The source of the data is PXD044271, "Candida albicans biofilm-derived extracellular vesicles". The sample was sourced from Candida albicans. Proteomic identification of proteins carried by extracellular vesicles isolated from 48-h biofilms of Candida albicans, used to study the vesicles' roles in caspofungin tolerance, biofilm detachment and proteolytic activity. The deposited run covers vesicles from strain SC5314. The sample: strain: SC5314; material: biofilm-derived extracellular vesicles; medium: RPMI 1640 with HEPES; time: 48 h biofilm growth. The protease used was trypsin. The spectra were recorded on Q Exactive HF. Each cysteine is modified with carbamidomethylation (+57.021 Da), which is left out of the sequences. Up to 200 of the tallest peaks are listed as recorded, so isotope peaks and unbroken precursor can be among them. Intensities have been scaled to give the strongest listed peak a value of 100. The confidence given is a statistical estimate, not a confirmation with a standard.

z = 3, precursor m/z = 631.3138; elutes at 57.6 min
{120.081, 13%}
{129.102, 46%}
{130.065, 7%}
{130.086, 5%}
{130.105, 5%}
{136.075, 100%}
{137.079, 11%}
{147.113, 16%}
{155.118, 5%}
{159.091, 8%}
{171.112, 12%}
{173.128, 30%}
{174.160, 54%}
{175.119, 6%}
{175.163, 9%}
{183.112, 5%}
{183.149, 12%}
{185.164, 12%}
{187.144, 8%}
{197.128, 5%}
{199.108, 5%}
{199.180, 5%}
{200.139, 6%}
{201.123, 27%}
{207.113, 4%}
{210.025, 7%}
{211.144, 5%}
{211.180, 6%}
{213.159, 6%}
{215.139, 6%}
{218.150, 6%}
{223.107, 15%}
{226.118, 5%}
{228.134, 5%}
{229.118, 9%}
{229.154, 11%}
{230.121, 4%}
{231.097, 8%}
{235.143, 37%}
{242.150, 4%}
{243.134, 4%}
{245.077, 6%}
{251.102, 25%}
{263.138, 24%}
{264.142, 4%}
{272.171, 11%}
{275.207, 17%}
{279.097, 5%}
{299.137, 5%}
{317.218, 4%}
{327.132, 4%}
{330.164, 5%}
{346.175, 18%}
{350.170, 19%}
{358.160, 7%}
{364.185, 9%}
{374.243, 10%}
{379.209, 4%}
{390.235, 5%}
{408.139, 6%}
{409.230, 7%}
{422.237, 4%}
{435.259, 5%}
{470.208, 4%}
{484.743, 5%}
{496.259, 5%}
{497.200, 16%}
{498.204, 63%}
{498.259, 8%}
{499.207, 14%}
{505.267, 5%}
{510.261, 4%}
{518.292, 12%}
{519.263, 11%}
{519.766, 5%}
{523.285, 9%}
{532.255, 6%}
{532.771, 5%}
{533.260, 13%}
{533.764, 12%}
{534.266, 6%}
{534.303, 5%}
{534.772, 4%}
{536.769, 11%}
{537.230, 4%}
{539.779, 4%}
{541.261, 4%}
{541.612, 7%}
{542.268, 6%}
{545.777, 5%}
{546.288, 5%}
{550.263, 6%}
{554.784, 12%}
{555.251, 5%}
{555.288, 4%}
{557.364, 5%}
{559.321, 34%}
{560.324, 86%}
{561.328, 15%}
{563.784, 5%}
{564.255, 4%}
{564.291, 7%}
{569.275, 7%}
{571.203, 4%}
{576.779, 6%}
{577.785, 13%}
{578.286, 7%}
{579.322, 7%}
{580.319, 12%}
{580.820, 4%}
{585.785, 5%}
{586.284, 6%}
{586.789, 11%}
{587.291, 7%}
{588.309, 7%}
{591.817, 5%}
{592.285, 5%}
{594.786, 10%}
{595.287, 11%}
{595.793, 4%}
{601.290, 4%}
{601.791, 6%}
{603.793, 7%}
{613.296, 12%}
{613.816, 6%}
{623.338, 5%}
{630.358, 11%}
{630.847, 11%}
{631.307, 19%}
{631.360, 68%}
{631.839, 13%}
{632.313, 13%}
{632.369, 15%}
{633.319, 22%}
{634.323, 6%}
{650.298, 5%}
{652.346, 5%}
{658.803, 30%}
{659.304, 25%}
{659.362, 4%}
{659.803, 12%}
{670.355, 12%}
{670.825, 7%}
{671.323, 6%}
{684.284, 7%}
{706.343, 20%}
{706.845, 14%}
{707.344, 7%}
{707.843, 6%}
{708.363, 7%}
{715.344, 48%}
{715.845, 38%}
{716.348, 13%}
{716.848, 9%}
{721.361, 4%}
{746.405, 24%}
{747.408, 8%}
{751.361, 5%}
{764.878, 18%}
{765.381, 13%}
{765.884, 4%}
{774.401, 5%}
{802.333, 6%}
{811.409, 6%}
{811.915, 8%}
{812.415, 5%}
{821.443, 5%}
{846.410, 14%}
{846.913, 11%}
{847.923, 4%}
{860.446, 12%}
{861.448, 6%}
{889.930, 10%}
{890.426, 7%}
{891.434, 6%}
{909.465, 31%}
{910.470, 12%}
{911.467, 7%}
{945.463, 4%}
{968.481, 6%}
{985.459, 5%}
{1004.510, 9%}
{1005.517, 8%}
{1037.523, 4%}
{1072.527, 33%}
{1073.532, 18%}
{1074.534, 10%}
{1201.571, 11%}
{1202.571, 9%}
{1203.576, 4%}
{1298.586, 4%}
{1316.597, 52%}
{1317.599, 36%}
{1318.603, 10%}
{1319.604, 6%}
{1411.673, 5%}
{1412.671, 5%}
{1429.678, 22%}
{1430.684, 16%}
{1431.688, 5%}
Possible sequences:
1. LSYVLN(deam)EYYLDQDKK - 0.99
Calculated monoisotopic mass: 1890.9251 Da; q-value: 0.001; Protein's organism: Candida albicans; Measured neutral mass: 1890.920 Da
Fragment annotation: 136.075 is imm Y, 1316.597 is y10, 715.344 is y11^2, 129.102 is y1-H2O, 715.845 is y11^2 13C, 1317.599 is y10 13C, 1072.527 is y8, 909.465 is y7, 658.803 is y10^2, 173.128 is a2, 201.123 is b2, 659.304 is y10^2 13C, 746.405 is y6, 1429.678 is y11, 633.319 is y5, 706.343 is y11-H2O^2, 350.170 is int SYV, 764.878 is y12^2, 1073.532 is y8 13C, 346.175 is b3-H2O, 275.207 is y2, 147.113 is y1, 1430.684 is y11 13C, 846.410 is y13^2, 706.845 is y11-H2O^2 13C, 716.348 is y11^2 13C2, 765.381 is y12^2 13C, 518.292 is y4, 659.803 is y10^2 13C2, 910.470 is y7 13C, 846.913 is y13^2 13C, 1201.571 is y9, 137.079 is imm Y 13C, 536.769 is y8^2, 889.930 is y14^2, 1074.534 is y8 13C2, 1318.603 is y10 13C2, 1202.571 is y9 13C, 364.185 is b3, 716.848 is y11^2 13C3, 747.408 is y6 13C, 890.426 is y14^2 13C, 358.160 is int LN(deam)E, 707.344 is y11-H2O^2 13C2, 911.467 is y7 13C2, 634.323 is y5 13C, 408.139 is int N(deam)EY, 707.843 is y11-H2O^2 13C3, 1319.604 is y10 13C3, 1412.671 is y11-H2O 13C, 390.235 is y3, 592.285 is y9-H2O^2, 130.105 is y1-H2O 13C, 130.086 is y1-NH3, 1411.673 is y11-H2O, 1431.688 is y11 13C2, 183.112 is b2-H2O, 765.884 is y12^2 13C2, 571.203 is int N(deam)EYY, 1298.586 is y10-H2O, 1203.576 is y9 13C2, 601.290 is y9^2